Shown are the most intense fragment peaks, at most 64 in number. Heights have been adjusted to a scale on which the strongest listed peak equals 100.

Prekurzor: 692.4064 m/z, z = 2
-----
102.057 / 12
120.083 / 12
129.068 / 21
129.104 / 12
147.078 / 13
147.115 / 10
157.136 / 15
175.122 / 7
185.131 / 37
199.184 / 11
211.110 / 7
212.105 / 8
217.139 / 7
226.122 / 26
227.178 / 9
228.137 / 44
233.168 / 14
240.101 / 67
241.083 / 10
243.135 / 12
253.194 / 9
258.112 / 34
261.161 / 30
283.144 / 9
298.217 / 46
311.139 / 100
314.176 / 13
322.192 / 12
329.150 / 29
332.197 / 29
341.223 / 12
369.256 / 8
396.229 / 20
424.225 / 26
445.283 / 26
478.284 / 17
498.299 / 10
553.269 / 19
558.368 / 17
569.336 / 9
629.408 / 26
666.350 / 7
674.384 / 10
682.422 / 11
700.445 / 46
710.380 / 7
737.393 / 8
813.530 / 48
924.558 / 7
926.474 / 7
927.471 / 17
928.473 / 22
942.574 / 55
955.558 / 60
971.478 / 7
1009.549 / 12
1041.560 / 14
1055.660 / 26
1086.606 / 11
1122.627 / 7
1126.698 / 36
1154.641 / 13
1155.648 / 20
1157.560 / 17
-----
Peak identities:
- y1, 147.115
- y2, 261.161
- y3, 332.197
- y4, 445.283
- y5, 558.368
- y6, 629.408
- y7, 700.445
- y8, 813.530
- y9, 942.574
- y10, 1055.660
- y11, 1126.698
- b2, 258.112
- b3, 329.150
- y1-H2O, 129.104
- y9-H2O, 924.558
- b2-H2O, 240.101
- b2-NH3, 241.083
- b3-H2O, 311.139
- b4-H2O, 424.225
- b5-H2O, 553.269
- b6-H2O, 666.350
- b7-H2O, 737.393
- a1, 102.057
- internal-AL-CO, 157.136
- internal-AL, 185.131
- internal-LL-CO, 199.184
- internal-LL, 227.178
- internal-LE, 243.135
- internal-ALL, 298.217
- internal-ALE, 314.176
- internal-LAAL, 369.256
Suggested sequence: EQALELAALLANK
Confidence in the match: 0.99
Calculated monoisotopic mass: 1382.7769 Da | Precursor error: +15.4 ppm | Intensity explained: 63% | Organism: Carnobacterium divergens | Precursor neutral mass: 1382.798 Da | Residues whose order the peaks leave open: E1-Q2

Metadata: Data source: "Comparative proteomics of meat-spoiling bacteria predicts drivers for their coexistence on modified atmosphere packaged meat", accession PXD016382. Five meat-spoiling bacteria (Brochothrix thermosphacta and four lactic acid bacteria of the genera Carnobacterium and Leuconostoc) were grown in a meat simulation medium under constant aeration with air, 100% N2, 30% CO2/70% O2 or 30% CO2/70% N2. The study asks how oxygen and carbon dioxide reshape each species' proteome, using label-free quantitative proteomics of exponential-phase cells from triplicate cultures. Recorded for this sample: material: bacterial cells; medium: meat simulation medium; time: exponential growth phase. The digest was prepared with trypsin. Mass spectrometer: Q Exactive HF-X. Fragmentation method: HCD.